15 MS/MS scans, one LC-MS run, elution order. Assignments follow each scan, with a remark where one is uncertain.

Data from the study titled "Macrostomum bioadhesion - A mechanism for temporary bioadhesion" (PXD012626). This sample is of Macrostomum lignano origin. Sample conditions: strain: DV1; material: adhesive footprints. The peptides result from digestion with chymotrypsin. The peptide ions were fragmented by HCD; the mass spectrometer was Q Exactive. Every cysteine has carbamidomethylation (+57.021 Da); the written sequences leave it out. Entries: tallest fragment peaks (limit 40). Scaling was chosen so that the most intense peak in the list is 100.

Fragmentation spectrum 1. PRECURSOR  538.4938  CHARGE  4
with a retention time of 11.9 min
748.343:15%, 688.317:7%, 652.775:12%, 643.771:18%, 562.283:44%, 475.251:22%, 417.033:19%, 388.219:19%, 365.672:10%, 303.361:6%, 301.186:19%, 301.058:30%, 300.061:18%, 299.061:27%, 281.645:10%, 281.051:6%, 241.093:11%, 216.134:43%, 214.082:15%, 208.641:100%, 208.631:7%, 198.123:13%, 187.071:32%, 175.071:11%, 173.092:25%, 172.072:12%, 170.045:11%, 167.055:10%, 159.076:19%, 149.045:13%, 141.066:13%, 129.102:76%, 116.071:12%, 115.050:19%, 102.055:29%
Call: GGGSSSGGHKSSSSGSVGESSSKGP - probable
Mods: none
Theoretical neutral mass: 2149.9472 Da
Intensity explained: 37%
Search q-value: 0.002
Termini: one end was not made by the enzyme
Order not fixed by the main ion series: S4-S16, G18-E19
Assigned peaks:
562.283,y6
102.055,immonium E
173.092,y2
475.251,y5
115.050,b2
388.219,y4
301.186,y3
643.771,b16-H2O^2
748.343,y8
172.072,b3
116.071,y1
652.775,b16^2
241.093,b4-H2O
281.645,y6^2
365.672,y8-H2O^2

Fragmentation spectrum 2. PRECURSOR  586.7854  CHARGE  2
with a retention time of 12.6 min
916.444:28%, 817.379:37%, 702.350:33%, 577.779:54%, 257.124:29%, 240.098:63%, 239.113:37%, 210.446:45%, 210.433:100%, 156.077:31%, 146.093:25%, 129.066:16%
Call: QQVDTSTRTH - confident
Mods: none
Theoretical neutral mass: 1171.5582 Da
Intensity explained: 63%
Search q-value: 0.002
Termini: one end was not made by the enzyme
Order not fixed by the main ion series: T5-R8
Assigned peaks:
240.098,b2-NH3
577.779,prec-H2O^2
239.113,b2-H2O
817.379,y7
702.350,y6
156.077,y1
257.124,b2
916.444,b8

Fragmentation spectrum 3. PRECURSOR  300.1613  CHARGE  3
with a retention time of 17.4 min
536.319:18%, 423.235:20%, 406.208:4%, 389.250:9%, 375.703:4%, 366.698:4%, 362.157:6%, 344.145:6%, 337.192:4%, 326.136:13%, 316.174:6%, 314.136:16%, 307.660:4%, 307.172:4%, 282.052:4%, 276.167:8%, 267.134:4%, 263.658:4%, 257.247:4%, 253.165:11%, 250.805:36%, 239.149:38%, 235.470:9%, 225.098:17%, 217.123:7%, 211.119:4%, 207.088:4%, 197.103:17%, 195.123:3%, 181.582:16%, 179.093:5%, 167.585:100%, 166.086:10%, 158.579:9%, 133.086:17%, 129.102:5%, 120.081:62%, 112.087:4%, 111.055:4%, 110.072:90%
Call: HSHIRTF isolated at M+1 - confident
Mods: none
Theoretical neutral mass: 896.4617 Da
Intensity explained: 49%
Order not fixed by the main ion series: H1-S2
Assigned peaks:
110.072,immonium H
120.081,immonium F
423.235,y3
536.319,y4
225.098,b2
197.103,a2
181.582,b3^2
166.086,y1
362.157,b3
344.145,b3-H2O
316.174,b5^2
406.208,y3-NH3
307.660,b5-NH3^2
366.698,b6^2
307.172,b5-H2O^2
337.192,y5^2
112.087,immonium R-NH3
207.088,b2-H2O
267.134,y2

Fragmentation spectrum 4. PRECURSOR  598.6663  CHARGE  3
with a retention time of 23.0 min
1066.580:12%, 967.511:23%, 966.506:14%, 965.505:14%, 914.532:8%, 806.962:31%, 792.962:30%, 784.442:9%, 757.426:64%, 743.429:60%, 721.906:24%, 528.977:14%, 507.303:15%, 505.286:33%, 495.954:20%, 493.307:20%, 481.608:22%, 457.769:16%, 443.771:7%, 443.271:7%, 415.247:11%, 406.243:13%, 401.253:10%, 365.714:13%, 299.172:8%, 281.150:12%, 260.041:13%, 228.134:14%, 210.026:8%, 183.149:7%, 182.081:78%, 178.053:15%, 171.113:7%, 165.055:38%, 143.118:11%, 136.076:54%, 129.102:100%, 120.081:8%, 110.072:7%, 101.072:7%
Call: KRDTTKVTERVQAVY - probable
Mods: none
Theoretical neutral mass: 1792.9795 Da
Intensity explained: 39%
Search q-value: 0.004
Termini: one end was not made by the enzyme
Order not fixed by the main ion series: K1-K6, T8-Q12
Assigned peaks:
182.081,y1
757.426,b13^2
136.076,immonium Y
806.962,b14^2
721.906,b12^2
966.506,y8 isotope
965.505,y8
406.243,b7-H2O^2
365.714,b6^2
281.150,y2
415.247,b7^2
299.172,int. VQA
101.072,immonium Q

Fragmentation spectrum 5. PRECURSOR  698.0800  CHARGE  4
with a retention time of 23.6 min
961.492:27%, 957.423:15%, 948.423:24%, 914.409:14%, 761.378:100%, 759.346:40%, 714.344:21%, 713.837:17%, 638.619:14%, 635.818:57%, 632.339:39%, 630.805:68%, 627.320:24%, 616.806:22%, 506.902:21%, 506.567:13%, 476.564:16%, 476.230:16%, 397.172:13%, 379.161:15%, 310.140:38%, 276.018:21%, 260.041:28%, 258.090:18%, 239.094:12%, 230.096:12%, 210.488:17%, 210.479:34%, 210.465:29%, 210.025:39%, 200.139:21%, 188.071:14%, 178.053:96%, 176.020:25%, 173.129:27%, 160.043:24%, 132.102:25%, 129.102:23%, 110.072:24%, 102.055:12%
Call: NLQRDCKAHHPCPPDSIEERSQL isolated at M+2 - probable
Mods: only the fixed ones
Theoretical neutral mass: 2786.2977 Da
Intensity explained: 54%
Order not fixed by the main ion series: N1-D5, C6-H10, P11-C12, P13-D15, E19-Q22
Assigned peaks:
761.378,y6
630.805,b10^2
635.818,y11^2
759.346,b12^2
632.339,y5
310.140,int. PPD
961.492,y8
132.102,y1
110.072,immonium H
627.320,b5
948.423,b16-H2O^2
506.902,b12^3 isotope
200.139,a2
258.090,int. PC
957.423,b16^2
638.619,b16^3
397.172,int. PPDS
506.567,b12^3
102.055,immonium E
230.096,int. PC-CO

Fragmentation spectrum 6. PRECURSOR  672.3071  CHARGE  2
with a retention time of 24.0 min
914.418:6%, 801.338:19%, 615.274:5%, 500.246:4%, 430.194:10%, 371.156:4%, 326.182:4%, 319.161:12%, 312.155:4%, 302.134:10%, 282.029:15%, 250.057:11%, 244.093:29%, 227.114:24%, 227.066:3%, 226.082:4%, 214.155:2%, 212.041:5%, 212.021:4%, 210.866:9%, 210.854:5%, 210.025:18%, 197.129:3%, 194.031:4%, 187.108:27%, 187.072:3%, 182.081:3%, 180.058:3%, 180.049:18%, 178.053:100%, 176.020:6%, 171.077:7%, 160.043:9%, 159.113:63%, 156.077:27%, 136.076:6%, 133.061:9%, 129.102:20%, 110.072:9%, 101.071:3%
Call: SVDQIGEDSSVAH - confident
Mods: none
Theoretical neutral mass: 1342.6001 Da
Intensity explained: 40%
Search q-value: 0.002
Termini: one end was not made by the enzyme
Order not fixed by the main ion series: S1-V2, G6-E7
Assigned peaks:
159.113,a2
187.108,b2
156.077,y1
227.114,y2
801.338,y8
302.134,b3
430.194,b4
110.072,immonium H
914.418,y9
615.274,y6
326.182,y3
500.246,y5
101.071,immonium Q

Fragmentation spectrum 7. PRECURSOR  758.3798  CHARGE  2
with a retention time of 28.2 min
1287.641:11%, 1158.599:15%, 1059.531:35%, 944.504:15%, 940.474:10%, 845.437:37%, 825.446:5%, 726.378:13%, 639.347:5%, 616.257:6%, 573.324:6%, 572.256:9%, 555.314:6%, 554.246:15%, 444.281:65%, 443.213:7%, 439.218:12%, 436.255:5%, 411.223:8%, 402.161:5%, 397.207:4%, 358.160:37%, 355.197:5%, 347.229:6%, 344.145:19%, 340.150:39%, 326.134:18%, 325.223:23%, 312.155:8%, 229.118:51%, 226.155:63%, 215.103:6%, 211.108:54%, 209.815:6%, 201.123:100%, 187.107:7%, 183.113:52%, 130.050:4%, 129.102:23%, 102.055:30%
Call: EVEVDVSGQEPKVT - confident
Mods: none
Theoretical neutral mass: 1514.7464 Da
Intensity explained: 82%
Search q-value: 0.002
Termini: one end was not made by the enzyme
Order not fixed by the main ion series: E1-V2, S7-Q9, K12-T14
Assigned peaks:
201.123,a2
444.281,y4
226.155,int. PK
211.108,b2-H2O
229.118,b2
340.150,b3-H2O
845.437,y8
358.160,b3
1059.531,y10
102.055,a1
325.223,int. PKV
344.145,int. EVD
326.134,int. EVD-H2O
554.246,b5-H2O
944.504,y9
1158.599,y11
439.218,b4-H2O
1287.641,y12
572.256,b5
443.213,int. VEVD
187.107,int. VS
215.103,int. VD
347.229,y3
573.324,y5
555.314,y5-H2O
402.161,int. SGQE
355.197,int. EPK

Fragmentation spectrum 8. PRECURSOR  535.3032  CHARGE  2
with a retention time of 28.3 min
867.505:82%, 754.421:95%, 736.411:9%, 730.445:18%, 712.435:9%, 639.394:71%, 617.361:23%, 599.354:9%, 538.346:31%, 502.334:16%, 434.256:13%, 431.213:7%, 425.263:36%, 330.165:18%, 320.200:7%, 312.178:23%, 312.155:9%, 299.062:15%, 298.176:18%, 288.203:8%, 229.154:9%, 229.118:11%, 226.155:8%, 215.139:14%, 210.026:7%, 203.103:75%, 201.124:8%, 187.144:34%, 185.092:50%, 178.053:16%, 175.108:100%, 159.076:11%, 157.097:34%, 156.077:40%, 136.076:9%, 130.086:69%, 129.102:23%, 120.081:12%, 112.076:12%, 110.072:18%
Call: TTLDTIIRH - confident
Mods: none
Theoretical neutral mass: 1068.5928 Da
Intensity explained: 71%
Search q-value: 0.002
Termini: one end was not made by the enzyme
Order not fixed by the main ion series: none
Assigned peaks:
175.108,a2
754.421,y6
867.505,y7
203.103,b2
639.394,y5
185.092,b2-H2O
156.077,y1
425.263,y3
187.144,int. TL-CO
538.346,y4
312.178,y2
330.165,int. TLD
298.176,b3-H2O
110.072,immonium H
215.139,int. TL
434.256,y7^2
229.118,int. LD
736.411,y6-H2O
312.155,int. TLD-H2O
201.124,int. LD-CO
320.200,y5^2
431.213,b4

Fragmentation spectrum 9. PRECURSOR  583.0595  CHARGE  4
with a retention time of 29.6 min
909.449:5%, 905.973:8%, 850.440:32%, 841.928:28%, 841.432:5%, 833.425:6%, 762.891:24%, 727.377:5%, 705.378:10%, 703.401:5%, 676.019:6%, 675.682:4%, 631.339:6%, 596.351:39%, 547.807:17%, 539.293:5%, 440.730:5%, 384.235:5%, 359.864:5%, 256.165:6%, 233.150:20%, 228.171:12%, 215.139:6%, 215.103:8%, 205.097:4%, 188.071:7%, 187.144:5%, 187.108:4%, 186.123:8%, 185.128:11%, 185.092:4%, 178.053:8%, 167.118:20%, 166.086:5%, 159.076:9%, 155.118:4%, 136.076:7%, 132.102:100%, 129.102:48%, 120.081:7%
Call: KPRVDVRQDLSDDTGKVDATL isolated at M+1 - confident
Mods: none
Theoretical neutral mass: 2327.2081 Da
Intensity explained: 61%
Order not fixed by the main ion series: K1-D5, V6-D9, L10-D12, V17-D18
Assigned peaks:
132.102,y1
596.351,b5
841.928,b15^2
762.891,b13^2
233.150,y2
547.807,b9^2
228.171,int. KV
705.378,b12^2
159.076,int. TG
186.123,int. GK
215.103,int. VD
905.973,b16^2
215.139,y2-H2O
676.019,b18^3 isotope
703.401,y7
384.235,int. VRQ
539.293,b9-NH3^2
675.682,b18^3
187.108,int. VD-CO

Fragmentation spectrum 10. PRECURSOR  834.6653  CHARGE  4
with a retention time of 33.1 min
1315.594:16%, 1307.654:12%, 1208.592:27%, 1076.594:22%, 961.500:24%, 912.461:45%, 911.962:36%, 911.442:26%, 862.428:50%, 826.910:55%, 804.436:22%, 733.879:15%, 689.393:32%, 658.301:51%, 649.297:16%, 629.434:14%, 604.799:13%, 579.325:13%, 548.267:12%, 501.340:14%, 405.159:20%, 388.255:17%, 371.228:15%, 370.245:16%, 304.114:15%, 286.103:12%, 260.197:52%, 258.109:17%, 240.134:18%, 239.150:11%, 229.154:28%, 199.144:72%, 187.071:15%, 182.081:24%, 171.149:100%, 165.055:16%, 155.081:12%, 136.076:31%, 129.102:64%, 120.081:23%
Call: VVTAAH[Oxidation]CGVTTSDVVVAGEFDQGSSSEKIQKL - unlikely
Assigned peaks:
171.149,a2
199.144,b2
826.910,y15^2
260.197,y2
658.301,b13^2
862.428,y16^2
912.461,y17^2 isotope
911.962,y17^2
911.442,b9
961.500,y18^2
120.081,immonium F
1076.594,y10
405.159,int. TTSD
258.109,int. AGE
388.255,y3
649.297,b13-H2O^2
1315.594,b13
370.245,y3-H2O
371.228,b4
733.879,y13^2
304.114,int. TSD
187.071,int. GE
501.340,y4
629.434,y5
286.103,int. TSD-H2O
548.267,b11-H2O^2

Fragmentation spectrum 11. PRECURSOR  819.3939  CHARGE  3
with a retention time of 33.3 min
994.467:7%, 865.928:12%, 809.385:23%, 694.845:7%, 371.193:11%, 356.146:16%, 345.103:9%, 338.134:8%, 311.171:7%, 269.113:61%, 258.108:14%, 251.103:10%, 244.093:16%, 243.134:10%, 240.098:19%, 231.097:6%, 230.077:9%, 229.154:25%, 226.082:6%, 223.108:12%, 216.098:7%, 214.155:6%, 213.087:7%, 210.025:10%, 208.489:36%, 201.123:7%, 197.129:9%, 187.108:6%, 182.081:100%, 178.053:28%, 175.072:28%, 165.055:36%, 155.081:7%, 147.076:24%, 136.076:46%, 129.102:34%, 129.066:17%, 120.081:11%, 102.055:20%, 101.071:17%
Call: NEKSKELTTEIDN[Deamidated]NIEQISSY - possible; or NEKSKELTTEIDNN[Deamidated]IEQISSY - possible
Too few site-determining ions to place the modification firmly.
Assigned peaks under the best match:
182.081,y1
269.113,y2
136.076,immonium Y
175.072,int. SS
147.076,int. SS-CO
809.385,b14^2
102.055,immonium E
240.098,int. EQ-H2O
101.071,immonium Q
356.146,y3
244.093,b2
258.108,int. EQ
865.928,b15^2
371.193,int. IEQ
251.103,y2-H2O
243.134,int. EL
345.103,int. DN[Deamidated]N
230.077,int. N[Deamidated]N
338.134,y3-H2O
213.087,int. TE-H2O
201.123,int. IS
216.098,a2
694.845,b12^2
226.082,b2-H2O
231.097,int. TE

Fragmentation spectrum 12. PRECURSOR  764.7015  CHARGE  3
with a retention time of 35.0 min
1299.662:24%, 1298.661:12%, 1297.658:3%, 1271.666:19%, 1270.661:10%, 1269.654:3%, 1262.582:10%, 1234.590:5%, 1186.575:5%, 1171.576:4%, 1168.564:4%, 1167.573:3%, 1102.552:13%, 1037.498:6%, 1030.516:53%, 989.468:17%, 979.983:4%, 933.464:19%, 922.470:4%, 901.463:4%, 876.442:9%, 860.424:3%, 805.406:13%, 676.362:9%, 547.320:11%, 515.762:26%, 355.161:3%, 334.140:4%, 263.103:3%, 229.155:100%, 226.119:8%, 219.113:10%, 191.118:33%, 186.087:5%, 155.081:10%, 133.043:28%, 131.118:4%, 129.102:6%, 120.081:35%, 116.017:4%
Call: AFDN[Deamidated]GRVVELCPGAEETRASL - confident
Mods: deamidation on N4
Theoretical neutral mass: 2291.0852 Da
Intensity explained: 61%
Order not fixed by the main ion series: A1-F2, G5-V8, T17-L21
Assigned peaks:
1030.516,y10
120.081,immonium F
191.118,a2
133.043,immonium C(cam)
515.762,y10^2
933.464,y9
989.468,b9
1102.552,b10
805.406,y7
547.320,y5
155.081,int. PG
219.113,b2
1262.582,b11
676.362,y6
876.442,y8
226.119,int. PGA
1234.590,a11
922.470,y17^2
334.140,b3
979.983,y18^2
860.424,b8
355.161,int. PGAE
263.103,int. FD

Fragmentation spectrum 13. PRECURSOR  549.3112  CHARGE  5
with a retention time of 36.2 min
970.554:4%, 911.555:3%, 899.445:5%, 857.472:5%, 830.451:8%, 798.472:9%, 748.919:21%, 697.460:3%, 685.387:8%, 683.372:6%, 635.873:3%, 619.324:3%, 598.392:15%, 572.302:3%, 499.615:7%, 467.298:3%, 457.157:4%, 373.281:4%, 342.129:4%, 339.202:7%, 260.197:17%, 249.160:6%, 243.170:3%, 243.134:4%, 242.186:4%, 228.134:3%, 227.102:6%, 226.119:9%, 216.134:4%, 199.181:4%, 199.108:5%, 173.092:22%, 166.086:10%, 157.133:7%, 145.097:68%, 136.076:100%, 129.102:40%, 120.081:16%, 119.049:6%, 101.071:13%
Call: TAINSKLEIIYPEDDSKKVPQIKL - probable
Mods: none
Theoretical neutral mass: 2741.5215 Da
Intensity explained: 73%
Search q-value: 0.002
Termini: one end was not made by the enzyme
Order not fixed by the main ion series: T1-A2, I3-E8, P12-E13, D14-K18, P20-Q21, K23-L24
Assigned peaks:
136.076,immonium Y
145.097,a2
173.092,b2
748.919,y13^2
260.197,y2
598.392,y5
101.071,immonium Q
226.119,int. PQ
830.451,y14^2
499.615,y13^3
339.202,int. PQI
227.102,int. PE
199.108,int. PE-CO
857.472,b8
216.134,int. SK
342.129,int. PED
457.157,int. PEDD
970.554,b9
243.134,int. LE
242.186,y2-H2O
373.281,y3
697.460,y6
228.134,int. IN
635.873,y11^2
243.170,y2-NH3
467.298,int. PQIK

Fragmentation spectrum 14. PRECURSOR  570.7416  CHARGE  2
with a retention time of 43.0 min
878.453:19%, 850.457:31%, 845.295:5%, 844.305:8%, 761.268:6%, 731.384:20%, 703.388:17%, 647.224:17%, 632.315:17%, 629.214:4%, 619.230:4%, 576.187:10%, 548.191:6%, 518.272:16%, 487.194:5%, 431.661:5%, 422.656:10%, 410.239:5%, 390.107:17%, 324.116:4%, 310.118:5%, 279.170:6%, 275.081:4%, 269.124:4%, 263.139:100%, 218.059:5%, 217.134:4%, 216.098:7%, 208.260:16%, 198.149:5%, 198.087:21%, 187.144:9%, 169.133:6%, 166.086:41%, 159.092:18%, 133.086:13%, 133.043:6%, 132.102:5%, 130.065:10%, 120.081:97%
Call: CGGDWANTIF - confident
Mods: only the fixed ones
Theoretical neutral mass: 1139.4706 Da
Intensity explained: 47%
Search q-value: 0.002
Termini: one end was not made by the enzyme
Order not fixed by the main ion series: C1-G2
Assigned peaks:
120.081,immonium F
166.086,y1
198.087,int. NT-H2O
159.092,immonium W
647.224,b6
390.107,b4
576.187,b5
844.305,b8-H2O
216.098,int. NT
761.268,b7
279.170,y2
133.043,a1
548.191,a5
845.295,b8-NH3
218.059,b2
487.194,int. DWAN
275.081,b3
629.214,b6-H2O
619.230,a6

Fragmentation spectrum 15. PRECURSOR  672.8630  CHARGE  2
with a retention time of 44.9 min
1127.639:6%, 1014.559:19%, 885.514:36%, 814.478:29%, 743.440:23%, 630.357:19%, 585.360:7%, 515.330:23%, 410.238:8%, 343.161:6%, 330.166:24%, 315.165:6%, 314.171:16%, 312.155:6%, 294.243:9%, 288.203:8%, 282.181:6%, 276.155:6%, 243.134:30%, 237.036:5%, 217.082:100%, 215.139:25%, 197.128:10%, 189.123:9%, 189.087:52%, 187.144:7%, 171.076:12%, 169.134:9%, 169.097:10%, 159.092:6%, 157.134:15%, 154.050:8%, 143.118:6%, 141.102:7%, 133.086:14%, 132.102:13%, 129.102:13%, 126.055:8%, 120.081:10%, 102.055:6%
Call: SELEAALDNLRL isolated at M+1 - confident
Mods: none
Theoretical neutral mass: 1342.7092 Da
Intensity explained: 70%
Order not fixed by the main ion series: S1-E2, N9-L10
Assigned peaks:
217.082,b2
189.087,a2
885.514,y8
243.134,int. EL
814.478,y7
215.139,int. EL-CO
330.166,b3
743.440,y6
515.330,y4
630.357,y5
1014.559,y9
314.171,int. LEA
132.102,y1
288.203,y2
343.161,int. LDN
312.155,b3-H2O
1127.639,y10
102.055,immonium E